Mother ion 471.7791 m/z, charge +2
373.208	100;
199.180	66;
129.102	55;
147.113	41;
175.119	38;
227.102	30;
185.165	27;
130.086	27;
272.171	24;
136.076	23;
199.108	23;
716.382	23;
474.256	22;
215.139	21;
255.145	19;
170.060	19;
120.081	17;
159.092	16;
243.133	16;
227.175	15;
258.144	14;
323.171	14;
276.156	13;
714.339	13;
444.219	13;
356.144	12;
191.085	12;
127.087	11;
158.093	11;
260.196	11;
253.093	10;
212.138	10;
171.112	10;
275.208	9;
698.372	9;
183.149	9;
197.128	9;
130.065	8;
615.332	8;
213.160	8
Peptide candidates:
- IIEITPEK (99%)
Modified residues: none; Matched intensity: 46%; Bonds covered: 5 of 7; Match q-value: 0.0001; Taxon: Proteus mirabilis; Observed mass: 941.544 Da; Order not fixed by the main ion series: E3-I4
Annotated peaks: [(129.102, "y1-H2O"), (130.086, "y1-NH3"), (147.113, "y1"), (199.180, "a2"), (227.175, "b2"), (258.144, "y2-H2O"), (276.156, "y2"), (373.208, "y3"), (474.256, "y4"), (698.372, "y6-H2O"), (716.382, "y6")]

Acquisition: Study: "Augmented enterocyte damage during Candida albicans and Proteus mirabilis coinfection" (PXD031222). Species in the dataset: Candida albicans and Proteus mirabilis HI4320. Pellets were bead-beaten in SDS lysis buffer; supernatants were concentrated on C4 SPE. Proteins were reduced, alkylated, acetone-precipitated and digested with trypsin/LysC. Nano-LC on a 50 cm C18 column, positive ESI, Q Exactive HF data-dependent Top15 HCD, label-free. The sample: strain: HI4320; medium: KBM cell culture medium; treatment: none (unconditioned medium); time: 5 h. Peptides were produced with trypsin as the protease. Instrument = Q Exactive HF.